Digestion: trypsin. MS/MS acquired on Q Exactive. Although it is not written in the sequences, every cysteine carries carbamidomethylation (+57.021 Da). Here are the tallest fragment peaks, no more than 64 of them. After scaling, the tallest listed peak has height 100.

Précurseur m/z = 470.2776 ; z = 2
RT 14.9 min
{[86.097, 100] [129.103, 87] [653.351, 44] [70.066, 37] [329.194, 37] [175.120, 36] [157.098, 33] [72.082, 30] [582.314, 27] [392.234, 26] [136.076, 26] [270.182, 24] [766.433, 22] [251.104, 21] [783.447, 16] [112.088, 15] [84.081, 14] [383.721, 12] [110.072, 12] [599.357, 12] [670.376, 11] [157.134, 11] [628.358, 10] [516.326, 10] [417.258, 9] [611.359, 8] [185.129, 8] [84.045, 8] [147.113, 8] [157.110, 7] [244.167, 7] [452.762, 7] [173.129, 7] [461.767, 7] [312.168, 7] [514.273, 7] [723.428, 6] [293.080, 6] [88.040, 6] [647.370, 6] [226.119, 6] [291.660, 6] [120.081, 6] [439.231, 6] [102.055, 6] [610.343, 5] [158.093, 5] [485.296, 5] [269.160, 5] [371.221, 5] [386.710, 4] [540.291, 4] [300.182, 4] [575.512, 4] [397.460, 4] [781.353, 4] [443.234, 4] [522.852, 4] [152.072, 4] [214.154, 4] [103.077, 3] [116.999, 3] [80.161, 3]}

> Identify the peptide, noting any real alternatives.
GVLANRPGR
Assignment confidence: 99%

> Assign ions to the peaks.
immonium P at 70.066; immonium V at 72.082; immonium L/I at 86.097; immonium R-NH3 at 112.088; a(2)+ at 129.103; b(2)+ at 157.098; y(1)-H2O+ at 157.110; internal-LA-CO at 157.134; y(1)-NH3+ at 158.093; y(1)+ at 175.120; internal-LA at 185.129; b(3)+ at 270.182; y(5)-NH3++ at 291.660; y(3)-NH3+ at 312.168; y(3)+ at 329.194; y(7)-NH3++ at 383.721; y(7)++ at 392.234; precursor-NH3++ at 461.767; y(4)+ at 485.296; y(5)-NH3+ at 582.314; b(6)+ at 611.359; y(6)-NH3+ at 653.351; y(6)+ at 670.376; y(7)-NH3+ at 766.433

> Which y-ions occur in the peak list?
y1, y3, y4, y6 and y7.

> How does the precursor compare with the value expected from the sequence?
m/z calculated: 470.2778. Resulting error: -0.4 ppm.

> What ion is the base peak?
The peak at m/z 86.097 belongs to immonium L/I, i.e. the immonium ion of leucine or isoleucine.

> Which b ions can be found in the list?
b2, b3 and b6.